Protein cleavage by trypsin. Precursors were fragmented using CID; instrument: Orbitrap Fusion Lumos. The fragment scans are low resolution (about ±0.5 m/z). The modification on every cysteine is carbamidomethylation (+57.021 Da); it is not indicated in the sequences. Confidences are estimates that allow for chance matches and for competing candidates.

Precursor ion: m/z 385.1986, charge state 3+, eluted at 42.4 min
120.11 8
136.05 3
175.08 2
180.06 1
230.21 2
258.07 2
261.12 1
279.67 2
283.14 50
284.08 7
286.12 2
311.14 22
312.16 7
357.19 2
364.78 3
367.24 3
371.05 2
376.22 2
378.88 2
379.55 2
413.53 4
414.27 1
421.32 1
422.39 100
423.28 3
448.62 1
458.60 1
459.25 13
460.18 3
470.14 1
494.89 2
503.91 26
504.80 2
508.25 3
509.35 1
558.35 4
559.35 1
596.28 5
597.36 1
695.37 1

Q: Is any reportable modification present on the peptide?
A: No modification to report.

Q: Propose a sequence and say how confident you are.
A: FYDGLVFHR
Chance of being right: 99%

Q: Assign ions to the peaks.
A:
| m/z | ion |
|---|---|
| 136.05 | Imm-Y |
| 175.08 | y1 |
| 230.21 | y3²⁺ |
| 279.67 | y4²⁺ |
| 283.14 | a2 |
| 311.14 | b2 |
| 364.78 | y6²⁺ |
| 422.39 | y7²⁺ |
| 459.25 | y3 |
| 460.18 | y3 13C |
| 494.89 | y8-H2O²⁺ |
| 503.91 | y8²⁺ |
| 558.35 | y4 |
| 559.35 | y4 13C |
| 596.28 | b5 |
| 597.36 | b5 13C |
| 695.37 | b6 |

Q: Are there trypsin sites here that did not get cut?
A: No.